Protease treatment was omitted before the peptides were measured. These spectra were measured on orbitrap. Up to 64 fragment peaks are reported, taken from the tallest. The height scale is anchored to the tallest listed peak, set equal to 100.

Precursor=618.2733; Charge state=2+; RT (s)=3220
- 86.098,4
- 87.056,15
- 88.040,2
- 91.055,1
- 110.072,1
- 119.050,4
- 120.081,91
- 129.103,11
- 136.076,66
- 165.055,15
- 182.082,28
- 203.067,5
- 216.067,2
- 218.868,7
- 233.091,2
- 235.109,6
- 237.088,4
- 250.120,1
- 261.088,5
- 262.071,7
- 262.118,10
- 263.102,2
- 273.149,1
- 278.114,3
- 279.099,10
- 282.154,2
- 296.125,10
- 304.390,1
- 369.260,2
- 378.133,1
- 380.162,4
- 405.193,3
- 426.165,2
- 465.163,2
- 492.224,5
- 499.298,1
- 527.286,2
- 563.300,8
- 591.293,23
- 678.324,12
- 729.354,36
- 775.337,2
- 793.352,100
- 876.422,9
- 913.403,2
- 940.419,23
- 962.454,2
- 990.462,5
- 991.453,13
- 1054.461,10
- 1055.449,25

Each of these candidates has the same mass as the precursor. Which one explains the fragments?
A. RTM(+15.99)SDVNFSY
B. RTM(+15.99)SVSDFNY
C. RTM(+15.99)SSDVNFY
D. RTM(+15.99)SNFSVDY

Answer: B
Matches (b and y ions) = 4 for A, 9 for B, 5 for C and 4 for D.

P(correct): 0.99
Fragment matches: 87.056 Imm-N, 88.040 Imm-D, 120.081 Imm-F, 136.076 Imm-Y, 182.082 y1, 203.067 SD internal, 235.109 DF-CO internal, 262.118 FN internal, 263.102 DF internal, 278.114 y2-H2O, 279.099 y2-NH3, 296.125 y2, 405.193 b3, 426.165 y3-NH3, 492.224 b4, 563.300 a5, 591.293 b5, 678.324 b6, 729.354 b7-CH4SO, 775.337 b7-H2O, 793.352 b7, 876.422 b8-CH4SO, 940.419 b8, 990.462 b9-CH4SO, 1054.461 b9